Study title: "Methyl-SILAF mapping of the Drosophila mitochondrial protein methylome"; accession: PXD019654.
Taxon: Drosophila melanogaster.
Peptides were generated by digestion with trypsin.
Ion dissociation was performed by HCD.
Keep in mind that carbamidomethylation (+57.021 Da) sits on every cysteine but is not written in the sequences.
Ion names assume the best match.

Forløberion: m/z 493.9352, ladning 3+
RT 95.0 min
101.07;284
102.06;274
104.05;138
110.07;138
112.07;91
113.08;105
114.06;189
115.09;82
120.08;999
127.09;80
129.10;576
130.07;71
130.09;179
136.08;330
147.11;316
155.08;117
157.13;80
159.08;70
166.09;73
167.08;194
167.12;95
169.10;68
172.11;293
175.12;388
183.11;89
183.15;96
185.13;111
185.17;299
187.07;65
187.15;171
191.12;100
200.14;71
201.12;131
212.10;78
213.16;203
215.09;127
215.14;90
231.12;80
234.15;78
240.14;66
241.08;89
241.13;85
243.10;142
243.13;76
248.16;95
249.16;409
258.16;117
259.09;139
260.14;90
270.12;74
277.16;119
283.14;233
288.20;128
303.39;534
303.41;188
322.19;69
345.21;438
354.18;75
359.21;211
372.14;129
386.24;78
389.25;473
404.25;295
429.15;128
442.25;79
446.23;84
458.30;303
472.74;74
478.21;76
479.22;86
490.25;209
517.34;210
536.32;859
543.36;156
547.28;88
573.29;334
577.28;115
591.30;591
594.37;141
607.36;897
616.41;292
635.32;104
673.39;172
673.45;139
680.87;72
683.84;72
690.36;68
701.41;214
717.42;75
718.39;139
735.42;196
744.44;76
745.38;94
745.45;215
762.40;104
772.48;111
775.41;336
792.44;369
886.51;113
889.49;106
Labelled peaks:
m/z 120.08: immonium F
m/z 607.36: y5
m/z 536.32: y4
m/z 591.30: b5
m/z 389.25: y3
m/z 175.12: y1
m/z 792.44: y7
m/z 775.41: y7-NH3
m/z 573.29: b5-H2O
m/z 101.07: immonium Q
m/z 283.14: internal PGQ
m/z 359.21: b3
m/z 490.25: b4
m/z 735.42: y6
m/z 718.39: y6-NH3
m/z 104.05: immonium M
m/z 288.20: y2
m/z 889.49: y8
m/z 745.38: b7
m/z 260.14: b2
m/z 354.18: internal PGQA
m/z 472.74: b9(2+)
Putative peptide: KMVMTPGQAFTIR, 99%
Mods: none
Formula: C65H110N18O17S2
Precursor error: +6.7 ppm
Matched intensity: 38%
Backbone bonds with an ion: 11 of 12
Protein: Elongation factor Tu, mitochondrial (mEFTu2, Q7K3V6)
Protein positions: 412-424
Order not shown by the fragments: K1-M2